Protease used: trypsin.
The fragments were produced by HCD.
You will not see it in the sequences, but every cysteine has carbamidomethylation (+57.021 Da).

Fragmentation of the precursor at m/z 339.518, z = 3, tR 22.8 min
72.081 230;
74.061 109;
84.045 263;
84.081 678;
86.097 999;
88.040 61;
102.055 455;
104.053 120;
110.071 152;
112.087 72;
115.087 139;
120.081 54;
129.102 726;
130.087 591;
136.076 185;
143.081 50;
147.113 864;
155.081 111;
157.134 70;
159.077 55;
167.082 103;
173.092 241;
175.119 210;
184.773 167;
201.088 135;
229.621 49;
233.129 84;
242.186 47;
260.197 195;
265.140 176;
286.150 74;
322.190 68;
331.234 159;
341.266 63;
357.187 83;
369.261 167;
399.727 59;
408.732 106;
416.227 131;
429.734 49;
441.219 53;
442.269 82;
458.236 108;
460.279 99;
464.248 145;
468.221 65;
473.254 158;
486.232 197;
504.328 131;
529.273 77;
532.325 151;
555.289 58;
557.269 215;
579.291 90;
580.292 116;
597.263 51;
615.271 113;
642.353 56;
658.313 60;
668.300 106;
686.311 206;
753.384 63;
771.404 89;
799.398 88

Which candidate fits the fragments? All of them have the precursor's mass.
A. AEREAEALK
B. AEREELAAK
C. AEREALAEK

Answer: A

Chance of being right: 0.99
Marked peaks: imm(L/I) 86.097 | y1 147.113 | y1-H2O 129.102 | imm(K-NH3) 84.081 | y1-NH3 130.087 | imm(E) 102.055 | imm(E-H2O) 84.045 | a2 173.092 | b5 557.269 | b6 686.311 | b4 486.232 | y2 260.197 | y3 331.234 | y8++ 473.254 | y8-H2O++ 464.248 | b2 201.088 | y1++ 74.061 | a4 458.236 | b6-H2O 668.300 | y7++ 408.732 | y4 460.279 | b3 357.187 | y4-H2O 442.269 | a5 529.273 | int. ER 286.150 | imm(R-NH3) 112.087 | b4-H2O 468.221 | a6 658.313 | y7-H2O++ 399.727 | y2-H2O 242.186